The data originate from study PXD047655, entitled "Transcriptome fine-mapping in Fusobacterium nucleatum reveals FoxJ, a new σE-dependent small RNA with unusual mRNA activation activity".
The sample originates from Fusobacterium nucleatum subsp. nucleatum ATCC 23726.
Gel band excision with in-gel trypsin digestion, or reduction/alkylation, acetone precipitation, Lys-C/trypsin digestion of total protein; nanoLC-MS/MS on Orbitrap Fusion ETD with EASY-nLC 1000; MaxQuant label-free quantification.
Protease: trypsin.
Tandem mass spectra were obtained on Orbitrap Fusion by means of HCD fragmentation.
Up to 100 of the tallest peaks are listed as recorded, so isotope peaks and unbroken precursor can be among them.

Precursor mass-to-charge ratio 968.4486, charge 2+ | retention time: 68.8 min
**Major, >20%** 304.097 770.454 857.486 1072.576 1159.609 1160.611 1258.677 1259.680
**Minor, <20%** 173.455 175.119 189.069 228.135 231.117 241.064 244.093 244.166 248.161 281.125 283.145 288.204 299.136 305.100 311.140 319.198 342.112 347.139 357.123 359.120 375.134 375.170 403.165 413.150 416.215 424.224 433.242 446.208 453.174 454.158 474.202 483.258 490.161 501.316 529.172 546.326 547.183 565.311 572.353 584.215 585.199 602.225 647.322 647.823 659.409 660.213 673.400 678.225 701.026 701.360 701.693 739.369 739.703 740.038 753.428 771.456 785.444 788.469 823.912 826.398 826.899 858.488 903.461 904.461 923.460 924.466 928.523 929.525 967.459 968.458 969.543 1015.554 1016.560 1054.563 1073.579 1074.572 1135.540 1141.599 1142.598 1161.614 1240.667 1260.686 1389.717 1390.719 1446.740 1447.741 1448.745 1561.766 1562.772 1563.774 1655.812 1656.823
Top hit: MGDADGMVSGSASPTANVLR
Certainty: 0.99
Close rivals: none
Modified residues: none | Chemical formula: C77H130N24O30S2 | Theoretical neutral mass: 1934.8826 Da | Mass error: +0.0 ppm | Explained intensity: 69% | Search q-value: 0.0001 | Protein: Phosphate acetyltransferase (pta, D5RD20) | Protein positions: 116-135 | Taxon: Fusobacterium nucleatum | Neutral mass: 1934.883 Da | Order taken from the database: M1-G2, N17-V18
Ions assigned: 175.12 y1+, 189.07 b2+, 231.12 internal MV, 244.09 internal GDA, 288.20 y2+, 304.10 b3+, 305.10 b3+ isotope, 347.14 a4+, 357.12 b4-H2O+, 359.12 internal GDAD, 375.13 b4+, 375.17 internal GMVS, 403.17 internal DGMV, 483.26 internal PTANV, 490.16 b5+, 501.32 y4+, 529.17 b6-H2O+, 547.18 b6+, 572.35 y5+, 660.21 b7-H2O+, 673.40 y6+, 678.23 b7+, 753.43 y7-NH3+, 770.45 y7+, 771.46 y7+ isotope, 857.49 y8+, 858.49 y8+ isotope, 928.52 y9+, 929.53 y9+ isotope, 1015.55 y10+, 1016.56 y10+ isotope, 1054.56 y11-H2O+, 1072.58 y11+, 1073.58 y11+ isotope, 1141.60 y12-H2O+, 1142.60 y12-H2O+ isotope, 1159.61 y12+, 1160.61 y12+ isotope, 1161.61 y12+ 2nd isotope, 1240.67 y13-H2O+, 1258.68 y13+, 1259.68 y13+ isotope, 1260.69 y13+ 2nd isotope, 1389.72 y14+, 1390.72 y14+ isotope, 1446.74 y15+, 1447.74 y15+ isotope, 1448.75 y15+ 2nd isotope, 1561.77 y16+, 1562.77 y16+ isotope, 1563.77 y16+ 2nd isotope